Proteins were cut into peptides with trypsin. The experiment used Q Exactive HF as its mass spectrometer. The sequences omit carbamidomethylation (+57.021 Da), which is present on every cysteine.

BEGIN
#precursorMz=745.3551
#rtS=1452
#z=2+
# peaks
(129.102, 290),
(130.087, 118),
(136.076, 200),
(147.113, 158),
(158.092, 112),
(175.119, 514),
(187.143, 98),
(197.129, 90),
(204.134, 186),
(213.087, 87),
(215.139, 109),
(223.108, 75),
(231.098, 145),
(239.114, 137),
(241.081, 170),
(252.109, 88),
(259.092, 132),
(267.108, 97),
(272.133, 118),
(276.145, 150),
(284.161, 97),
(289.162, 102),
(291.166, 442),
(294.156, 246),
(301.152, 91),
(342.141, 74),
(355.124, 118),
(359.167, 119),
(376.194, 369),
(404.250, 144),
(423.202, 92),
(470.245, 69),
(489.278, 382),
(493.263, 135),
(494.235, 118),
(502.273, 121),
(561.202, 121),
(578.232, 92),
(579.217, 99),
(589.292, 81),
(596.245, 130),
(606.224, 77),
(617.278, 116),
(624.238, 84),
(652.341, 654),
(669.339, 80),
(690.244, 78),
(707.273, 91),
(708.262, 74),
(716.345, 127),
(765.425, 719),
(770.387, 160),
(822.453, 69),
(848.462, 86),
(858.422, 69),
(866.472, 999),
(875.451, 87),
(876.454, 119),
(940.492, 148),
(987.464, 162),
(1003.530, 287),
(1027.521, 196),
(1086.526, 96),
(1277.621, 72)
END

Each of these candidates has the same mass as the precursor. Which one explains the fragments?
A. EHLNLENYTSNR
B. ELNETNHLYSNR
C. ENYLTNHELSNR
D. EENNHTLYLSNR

Answer: D, EENNHTLYLSNR.

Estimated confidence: 0.99
Assignments: 175.119 y1, 289.162 y2, 376.194 y3, 489.278 y4, 652.341 y5, 765.425 y6, 866.472 y7, 1003.530 y8, 502.273 y8++, 259.092 b2, 624.238 b5, 158.092 y1-NH3, 272.133 y2-NH3, 359.167 y3-NH3, 848.462 y7-H2O, 493.263 y8-H2O++, 241.081 b2-H2O, 355.124 b3-H2O, 606.224 b5-H2O, 707.273 b6-H2O, 708.262 b6-NH3, 231.098 a2, 596.245 a5, 187.143 internal TL-CO, 197.129 internal TL-H2O, 215.139 internal TL, 239.114 internal HT, 252.109 internal NH, 136.076 imm(Y)
Probable second peptide in the scan: GVHEGHVAAEVISGK (2+, m/z 745.39): 147.113 y1, 204.134 y2, 291.166 y3, 294.156 b3, 404.250 y4, 423.202 b4, 617.278 b6, 716.345 b7, 858.422 b9, 987.464 b10, 1086.526 b11